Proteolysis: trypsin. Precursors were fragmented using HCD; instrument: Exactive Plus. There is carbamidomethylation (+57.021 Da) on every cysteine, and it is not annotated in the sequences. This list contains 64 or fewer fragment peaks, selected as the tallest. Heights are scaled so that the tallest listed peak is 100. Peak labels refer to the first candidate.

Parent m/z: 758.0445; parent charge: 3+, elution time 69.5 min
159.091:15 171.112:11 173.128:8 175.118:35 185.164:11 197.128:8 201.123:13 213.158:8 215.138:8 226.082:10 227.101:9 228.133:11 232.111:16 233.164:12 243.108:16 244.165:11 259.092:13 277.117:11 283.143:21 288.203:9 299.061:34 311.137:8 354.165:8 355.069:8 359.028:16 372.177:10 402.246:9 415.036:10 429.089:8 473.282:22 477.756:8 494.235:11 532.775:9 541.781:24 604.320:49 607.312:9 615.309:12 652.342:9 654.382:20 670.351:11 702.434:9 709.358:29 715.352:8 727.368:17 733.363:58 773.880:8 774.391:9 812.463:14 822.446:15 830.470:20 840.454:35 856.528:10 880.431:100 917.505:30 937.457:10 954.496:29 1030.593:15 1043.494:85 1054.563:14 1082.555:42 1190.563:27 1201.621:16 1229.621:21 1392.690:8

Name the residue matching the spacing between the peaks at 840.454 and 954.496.
The observed gap, 114.042, agrees with the residue mass of asparagine (N), 114.043.

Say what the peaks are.
y_1 = 175.12, y_2 = 288.20, y_3 = 402.25, y_4 = 473.28, y_5 = 604.32, y_6 = 733.36, y_7 = 880.43, y_8 = 1043.49, y_9 = 1190.56, b_6 = 670.35, b_7 = 727.37, b_8 = 840.45, b_9 = 954.50, b_9 2+ = 477.76, b_10 = 1082.56, b_10 2+ = 541.78, b_11 = 1229.62, b_11 2+ = 615.31, b_12 = 1392.69, y_6-H2O = 715.35, b_6-H2O = 652.34, b_7-H2O = 709.36, b_8-H2O = 822.45, b_10-H2O 2+ = 532.78, a_8 = 812.46, a_10 = 1054.56, a_11 = 1201.62, internal-GL = 171.11, internal-LN = 228.13, internal-NQ = 243.11, internal-FE = 277.12, internal-FY-CO = 283.14, internal-FY = 311.14

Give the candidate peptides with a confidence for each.
1. EALREAGLNQFYFEMANIR	very high, 99%

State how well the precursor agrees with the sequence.
The mass error is +0.5 ppm, as the calculated m/z is 758.0442.

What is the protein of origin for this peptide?
4Fe-4S ferredoxin, iron-sulfur binding protein (Moth_1194, Q2RJ81), residues 1003 to 1021; the same sequence is also encoded elsewhere (other genes: 3).